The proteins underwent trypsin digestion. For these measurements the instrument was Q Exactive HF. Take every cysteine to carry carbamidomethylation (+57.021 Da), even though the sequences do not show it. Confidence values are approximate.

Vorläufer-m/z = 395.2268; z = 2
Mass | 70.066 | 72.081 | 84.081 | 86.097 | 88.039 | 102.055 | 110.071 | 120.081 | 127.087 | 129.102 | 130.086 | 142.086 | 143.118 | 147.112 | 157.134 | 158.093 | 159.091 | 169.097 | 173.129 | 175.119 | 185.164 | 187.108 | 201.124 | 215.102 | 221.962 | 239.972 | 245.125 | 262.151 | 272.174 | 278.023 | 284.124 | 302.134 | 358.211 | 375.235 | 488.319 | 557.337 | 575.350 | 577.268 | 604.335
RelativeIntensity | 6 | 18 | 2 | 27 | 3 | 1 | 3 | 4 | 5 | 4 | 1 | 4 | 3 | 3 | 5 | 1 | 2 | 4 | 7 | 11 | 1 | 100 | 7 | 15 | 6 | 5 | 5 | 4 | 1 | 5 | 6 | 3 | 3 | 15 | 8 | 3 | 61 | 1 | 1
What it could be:
1) SVDLLSR 40%
2) DVISISR 35%
3) VDTVLSR 15%
More than one sequence is compatible with the scan.
Neutral mass: 788.439 Da
Marked peaks (first sequence): imm V = 72.081; imm L/I = 86.097; imm D = 88.039; y1-NH3 = 158.093; b2-H2O = 169.097; internal-LS-CO = 173.129; y1 = 175.119; b2 = 187.108; internal-LS = 201.124; internal-VD = 215.102; y2-NH3 = 245.125; y2 = 262.151; b3-H2O = 284.124; b3 = 302.134; y3-NH3 = 358.211; y3 = 375.235; y4 = 488.319